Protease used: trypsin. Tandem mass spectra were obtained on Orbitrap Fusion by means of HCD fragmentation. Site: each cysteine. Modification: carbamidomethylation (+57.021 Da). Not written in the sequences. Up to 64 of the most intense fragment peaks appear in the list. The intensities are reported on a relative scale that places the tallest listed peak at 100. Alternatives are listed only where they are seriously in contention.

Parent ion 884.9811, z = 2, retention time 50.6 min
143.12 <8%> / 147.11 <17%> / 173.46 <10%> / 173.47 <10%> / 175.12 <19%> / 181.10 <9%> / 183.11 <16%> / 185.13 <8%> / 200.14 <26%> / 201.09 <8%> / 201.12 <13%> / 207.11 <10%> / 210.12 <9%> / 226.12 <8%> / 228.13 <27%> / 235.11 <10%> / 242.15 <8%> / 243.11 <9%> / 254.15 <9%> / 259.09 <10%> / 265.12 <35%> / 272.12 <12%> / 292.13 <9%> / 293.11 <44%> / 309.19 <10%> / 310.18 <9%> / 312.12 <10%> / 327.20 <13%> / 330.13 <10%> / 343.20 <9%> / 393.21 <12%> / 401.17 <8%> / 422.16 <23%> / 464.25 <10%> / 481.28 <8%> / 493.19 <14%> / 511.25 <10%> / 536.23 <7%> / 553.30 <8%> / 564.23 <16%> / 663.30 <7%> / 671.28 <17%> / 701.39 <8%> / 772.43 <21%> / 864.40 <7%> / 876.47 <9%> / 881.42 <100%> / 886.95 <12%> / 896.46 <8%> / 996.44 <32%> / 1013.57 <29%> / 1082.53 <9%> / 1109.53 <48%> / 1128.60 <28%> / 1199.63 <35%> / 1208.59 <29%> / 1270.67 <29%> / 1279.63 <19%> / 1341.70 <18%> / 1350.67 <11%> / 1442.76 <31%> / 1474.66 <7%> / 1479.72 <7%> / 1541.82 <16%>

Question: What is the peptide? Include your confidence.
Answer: {"QVVTAAADGAIAAVQVER": 0.99}

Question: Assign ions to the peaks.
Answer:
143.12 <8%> ? / 147.11 <17%> ? / 173.46 <10%> ? / 173.47 <10%> ? / 175.12 <19%> y1 / 181.10 <9%> ? / 183.11 <16%> ? / 185.13 <8%> ? / 200.14 <26%> a2 / 201.09 <8%> ? / 201.12 <13%> ? / 207.11 <10%> ? / 210.12 <9%> b2-H2O / 226.12 <8%> ? / 228.13 <27%> b2 / 235.11 <10%> ? / 242.15 <8%> int. GAI / 243.11 <9%> ? / 254.15 <9%> ? / 259.09 <10%> ? / 265.12 <35%> ? / 272.12 <12%> ? / 292.13 <9%> ? / 293.11 <44%> ? / 309.19 <10%> b3-H2O / 310.18 <9%> b3-NH3 / 312.12 <10%> ? / 327.20 <13%> b3 / 330.13 <10%> ? / 343.20 <9%> int. VTAA / 393.21 <12%> ? / 401.17 <8%> ? / 422.16 <23%> ? / 464.25 <10%> ? / 481.28 <8%> b5-H2O / 493.19 <14%> ? / 511.25 <10%> ? / 536.23 <7%> ? / 553.30 <8%> b6-NH3 / 564.23 <16%> ? / 663.30 <7%> ? / 671.28 <17%> ? / 701.39 <8%> y6 / 772.43 <21%> y7 / 864.40 <7%> ? / 876.47 <9%> ? / 881.42 <100%> ? / 886.95 <12%> ? / 896.46 <8%> ? / 996.44 <32%> ? / 1013.57 <29%> y10 / 1082.53 <9%> ? / 1109.53 <48%> ? / 1128.60 <28%> y11 / 1199.63 <35%> y12 / 1208.59 <29%> ? / 1270.67 <29%> y13 / 1279.63 <19%> ? / 1341.70 <18%> y14 / 1350.67 <11%> ? / 1442.76 <31%> y15 / 1474.66 <7%> ? / 1479.72 <7%> ? / 1541.82 <16%> y16